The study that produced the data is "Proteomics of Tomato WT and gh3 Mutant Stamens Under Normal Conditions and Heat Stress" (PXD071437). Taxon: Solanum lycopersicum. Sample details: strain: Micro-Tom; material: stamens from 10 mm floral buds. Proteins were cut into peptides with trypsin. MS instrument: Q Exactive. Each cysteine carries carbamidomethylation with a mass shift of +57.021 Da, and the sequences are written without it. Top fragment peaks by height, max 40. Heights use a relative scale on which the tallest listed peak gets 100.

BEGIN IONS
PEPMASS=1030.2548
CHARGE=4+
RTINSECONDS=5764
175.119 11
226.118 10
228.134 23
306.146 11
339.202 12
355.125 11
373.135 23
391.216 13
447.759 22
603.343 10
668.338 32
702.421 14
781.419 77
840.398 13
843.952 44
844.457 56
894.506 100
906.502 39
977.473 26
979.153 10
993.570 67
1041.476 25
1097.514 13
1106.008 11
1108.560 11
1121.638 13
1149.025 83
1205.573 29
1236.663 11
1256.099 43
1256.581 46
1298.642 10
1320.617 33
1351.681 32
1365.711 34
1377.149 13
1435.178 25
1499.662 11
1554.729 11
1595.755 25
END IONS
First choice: VRDPEALLVQEDLETLSQEEEVEDDKSDGFVTEVVR [very high, 99%]
Formula: C175H281N45O69
Calculated monoisotopic mass: 4116.9863 Da
Explained intensity: 74%
Bond coverage: 19 of 35
Precursor neutral mass: 4116.990 Da
Annotation: y1 +R (175.119) | y5 (603.343) | y6 +V (702.421) | y8 +GF (906.502) | y10 +SD (1108.560) | y11 +K (1236.663) | y12 +D (1351.681) | y14 +ED (1595.755) | y18^2 (1041.476) | y20^2 +SQ (1149.025) | y21^2 +L (1205.573) | y22^2 +T (1256.099) | y23^2 +E (1320.617) | y24^2 +L (1377.149) | b6 (668.338) | b7 +L (781.419) | b7^2 (391.216) | b8 +L (894.506) | b8^2 (447.759) | b9 +V (993.570) | b10 +Q (1121.638) | b12 +ED (1365.711) | y27-NH3^2 (1554.729) | b4-NH3^2 (226.118) | internal VQ (228.134) | internal QED-H2O (355.125) | internal QED (373.135)